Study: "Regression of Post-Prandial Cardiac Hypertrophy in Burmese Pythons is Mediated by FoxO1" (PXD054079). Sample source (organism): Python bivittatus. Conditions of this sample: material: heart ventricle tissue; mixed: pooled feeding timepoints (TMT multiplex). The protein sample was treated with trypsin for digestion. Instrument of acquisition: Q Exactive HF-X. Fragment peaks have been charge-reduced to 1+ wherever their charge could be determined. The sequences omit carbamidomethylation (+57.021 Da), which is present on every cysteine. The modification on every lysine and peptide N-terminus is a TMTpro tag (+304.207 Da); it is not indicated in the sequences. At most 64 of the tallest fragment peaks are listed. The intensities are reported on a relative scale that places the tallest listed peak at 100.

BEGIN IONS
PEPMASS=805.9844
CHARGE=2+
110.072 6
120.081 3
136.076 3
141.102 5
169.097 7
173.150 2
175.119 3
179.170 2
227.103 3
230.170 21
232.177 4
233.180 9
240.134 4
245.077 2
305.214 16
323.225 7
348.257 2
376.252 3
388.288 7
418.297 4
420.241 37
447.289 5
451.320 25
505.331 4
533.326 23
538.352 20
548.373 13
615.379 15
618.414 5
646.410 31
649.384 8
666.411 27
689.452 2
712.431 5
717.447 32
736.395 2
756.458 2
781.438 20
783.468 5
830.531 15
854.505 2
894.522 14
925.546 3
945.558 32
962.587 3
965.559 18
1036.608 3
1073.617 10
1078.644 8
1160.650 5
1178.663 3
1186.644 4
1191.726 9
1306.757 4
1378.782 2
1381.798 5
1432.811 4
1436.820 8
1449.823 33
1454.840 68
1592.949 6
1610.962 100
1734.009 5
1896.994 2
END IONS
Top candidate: DLLALDQSK
Confidence: almost certain, 99%
Modifications: only the fixed ones
Error: +0.4 ppm
Bonds covered: 8 of 8
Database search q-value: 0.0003
Protein: Pyruvate dehydrogenase phosphatase regulatory subunit, mitochondrial (PDPR, A0A9F2R8W8)
Position in protein: 491-499
Peak labels: whole tag 305.21, b1 420.24, y1 451.32, a2 505.33, b2 533.33, y2 538.35, a3 618.41, b3 646.41, y3-17 649.38, y3 666.41, a4 689.45, b4 717.45, y4 781.44, b5 830.53, y5 894.52, b6 945.56, y6 965.56, b7 1073.62, y7 1078.64, b8 1160.65, y8 1191.73, precursor 1610.96